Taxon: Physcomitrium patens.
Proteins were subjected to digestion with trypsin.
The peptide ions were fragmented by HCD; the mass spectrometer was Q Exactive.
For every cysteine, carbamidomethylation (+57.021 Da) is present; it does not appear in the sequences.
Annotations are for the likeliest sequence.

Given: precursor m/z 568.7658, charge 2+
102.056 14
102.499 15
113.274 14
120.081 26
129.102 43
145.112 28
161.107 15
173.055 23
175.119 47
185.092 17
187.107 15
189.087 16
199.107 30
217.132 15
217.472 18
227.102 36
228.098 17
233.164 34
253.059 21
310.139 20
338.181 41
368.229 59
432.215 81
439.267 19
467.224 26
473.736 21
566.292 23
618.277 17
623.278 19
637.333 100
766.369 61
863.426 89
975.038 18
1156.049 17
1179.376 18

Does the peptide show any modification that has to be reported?
Negative.

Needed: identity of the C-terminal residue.
R = arginine.

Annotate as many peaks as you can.
175.12 (y1 +R), 338.18 (y2 +Y), 467.22 (y3 +E), 566.29 (y4 +V), 637.33 (y5 +A), 766.37 (y6 +E), 863.43 (y7 +P), 432.22 (y7++), 173.06 (b2 +GD), 473.74 (y8-H2O++), 199.11 (internal-TP), 227.10 (internal-PE), 102.06 (E immonium)

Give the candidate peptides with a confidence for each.
1. GDTPEAVEYR [almost certain]

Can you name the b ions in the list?
b2.

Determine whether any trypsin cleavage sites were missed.
None.

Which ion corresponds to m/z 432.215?
The peak at m/z 432.215 is y7++: the last 7 residues (PEAVEYR), charge 2+.

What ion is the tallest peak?
That's y5 at m/z 637.333, in other words the last 5 residues (AVEYR), charge 1+.